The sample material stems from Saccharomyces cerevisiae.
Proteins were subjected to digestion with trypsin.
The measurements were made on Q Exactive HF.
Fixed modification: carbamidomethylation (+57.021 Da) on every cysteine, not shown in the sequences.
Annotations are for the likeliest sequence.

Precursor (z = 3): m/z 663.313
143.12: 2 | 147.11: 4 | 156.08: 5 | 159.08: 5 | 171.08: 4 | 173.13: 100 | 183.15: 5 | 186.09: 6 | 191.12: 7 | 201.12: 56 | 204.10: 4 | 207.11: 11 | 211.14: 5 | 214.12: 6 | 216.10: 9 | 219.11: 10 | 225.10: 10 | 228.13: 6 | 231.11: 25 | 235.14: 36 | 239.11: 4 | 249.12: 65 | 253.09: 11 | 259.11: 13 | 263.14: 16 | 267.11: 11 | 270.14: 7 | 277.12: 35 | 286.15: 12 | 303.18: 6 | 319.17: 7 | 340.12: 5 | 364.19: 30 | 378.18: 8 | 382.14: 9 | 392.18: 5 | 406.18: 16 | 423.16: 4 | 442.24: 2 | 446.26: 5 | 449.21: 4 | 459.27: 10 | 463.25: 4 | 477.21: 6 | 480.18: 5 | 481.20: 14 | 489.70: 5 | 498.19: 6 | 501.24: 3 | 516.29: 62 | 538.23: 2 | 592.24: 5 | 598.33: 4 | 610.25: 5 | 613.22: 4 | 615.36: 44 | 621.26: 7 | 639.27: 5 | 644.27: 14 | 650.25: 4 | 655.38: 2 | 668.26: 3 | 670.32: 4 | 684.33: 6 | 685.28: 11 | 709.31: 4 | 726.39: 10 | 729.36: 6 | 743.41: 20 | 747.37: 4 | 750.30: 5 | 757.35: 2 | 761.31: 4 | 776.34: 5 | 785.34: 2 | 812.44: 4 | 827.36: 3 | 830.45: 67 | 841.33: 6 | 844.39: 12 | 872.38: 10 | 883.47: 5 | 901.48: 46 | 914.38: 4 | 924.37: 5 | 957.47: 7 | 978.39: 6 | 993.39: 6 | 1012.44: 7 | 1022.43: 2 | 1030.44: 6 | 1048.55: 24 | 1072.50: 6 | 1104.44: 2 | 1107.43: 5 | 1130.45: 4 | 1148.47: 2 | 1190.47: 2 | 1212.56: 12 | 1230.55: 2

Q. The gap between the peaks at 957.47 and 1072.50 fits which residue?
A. The match is aspartate (D): gap 115.03, residue mass 115.03.

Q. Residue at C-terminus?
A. Leucine or isoleucine [L/I].

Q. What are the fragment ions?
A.
- 201.12: b2 +TV
- 364.19: b3 +Y
- 463.25: b4 +V
- 729.36: b6 +EH
- 844.39: b7 +D
- 957.47: b8 +I
- 1072.50: b9 +D
- 1230.55: b11 +GT
- 785.34: b14++ +HSD
- 1212.56: b11-H2O
- 776.34: b14-H2O++
- 173.13: a2
- 340.12: HSD internal
- 382.14: EHD internal
- 392.18: YVE internal
- 481.20: VEHD internal

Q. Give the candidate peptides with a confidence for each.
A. TVYVEHDIDGTHSDTSVL
P(correct): 0.99
Other possibilities: -

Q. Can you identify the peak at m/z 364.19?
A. At m/z 364.19: b3, corresponding to the first 3 residues (TVY), charge 1+.